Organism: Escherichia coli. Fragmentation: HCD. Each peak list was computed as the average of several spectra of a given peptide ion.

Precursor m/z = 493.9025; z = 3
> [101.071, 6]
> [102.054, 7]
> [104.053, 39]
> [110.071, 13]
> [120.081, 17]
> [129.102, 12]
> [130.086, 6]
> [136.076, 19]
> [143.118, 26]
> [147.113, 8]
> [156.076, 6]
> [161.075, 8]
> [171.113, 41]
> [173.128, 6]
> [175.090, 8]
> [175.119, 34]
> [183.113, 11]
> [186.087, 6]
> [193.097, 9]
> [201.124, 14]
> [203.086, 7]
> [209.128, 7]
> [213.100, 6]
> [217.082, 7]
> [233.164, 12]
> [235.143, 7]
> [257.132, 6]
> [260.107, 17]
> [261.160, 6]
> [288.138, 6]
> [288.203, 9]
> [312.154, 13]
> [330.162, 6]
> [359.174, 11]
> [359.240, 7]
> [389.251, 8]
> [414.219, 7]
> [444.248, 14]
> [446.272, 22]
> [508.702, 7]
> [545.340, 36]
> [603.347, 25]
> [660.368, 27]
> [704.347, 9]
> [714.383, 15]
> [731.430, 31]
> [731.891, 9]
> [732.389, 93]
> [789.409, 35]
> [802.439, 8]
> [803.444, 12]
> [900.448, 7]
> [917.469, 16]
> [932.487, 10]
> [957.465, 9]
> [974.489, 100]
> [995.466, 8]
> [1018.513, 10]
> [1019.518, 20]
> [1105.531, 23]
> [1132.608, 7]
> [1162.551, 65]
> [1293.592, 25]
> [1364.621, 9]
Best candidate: VAM(+15.99)GMGQEDVSALR
Confidence: 0.55
Lower-ranked matches: VAMGM(+15.99)GQEDVSALR (0.40)
Protein: 3-octaprenyl-4-hydroxybenzoate carboxy-lyase (ubiD, P0AAB4); Position in protein: 73-86; Taxon: Escherichia coli
Explained peaks for the first candidate: 974.489 (y9), 1162.551 (y11), 171.113 (b2), 104.053 (M immonium), 545.340 (y5), 789.409 (y7), 175.119 (y1), 660.368 (y6), 143.118 (a2), 1105.531 (y10), 446.272 (y4), 917.469 (y8), 288.203 (y2), 957.465 (y9-NH3), 102.054 (E immonium), 900.448 (y8-NH3), 359.240 (y3), 186.087 (int(GQ)), 101.071 (Q immonium)